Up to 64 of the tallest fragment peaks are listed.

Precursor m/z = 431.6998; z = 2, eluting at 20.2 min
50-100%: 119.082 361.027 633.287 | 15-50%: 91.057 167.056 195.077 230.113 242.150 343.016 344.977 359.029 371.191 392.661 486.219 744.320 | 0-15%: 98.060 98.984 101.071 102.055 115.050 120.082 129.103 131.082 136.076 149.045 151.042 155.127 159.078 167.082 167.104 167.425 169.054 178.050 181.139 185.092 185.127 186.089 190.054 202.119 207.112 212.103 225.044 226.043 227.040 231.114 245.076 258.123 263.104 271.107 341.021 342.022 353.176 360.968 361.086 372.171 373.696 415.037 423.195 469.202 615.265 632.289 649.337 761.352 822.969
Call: TQFDEGR(+10)
Confidence in the match: 99%
Molecular formula: C29[13C]6H53N7[15N]4O14; Precursor error: -0.7 ppm; Share of listed intensity explained: 39%; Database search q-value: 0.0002; Protein's organism: Homo sapiens; Stretches of unproven order: none
Identified fragments: 185.13: y1 | 242.15: y2 | 371.19: y3 | 486.22: y4 | 633.29: y5 | 761.35: y6 | 230.11: b2 | 744.32: y6-NH3 | 372.17: y6-H2O^2 | 212.10: b2-H2O | 202.12: a2 | 101.07: immonium Q | 102.06: immonium E | 120.08: immonium F

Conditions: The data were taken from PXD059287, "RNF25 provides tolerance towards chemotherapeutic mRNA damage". Sample from Homo sapiens. Experimental condition: strain: HAP1; material: cells; dose: 5 µM; time: 4 hours; extract: diGly (ubiquitin remnant) peptide enrichment. enzyme=trypsin. Mass spectrometer Q Exactive Plus, fragmentation HCD.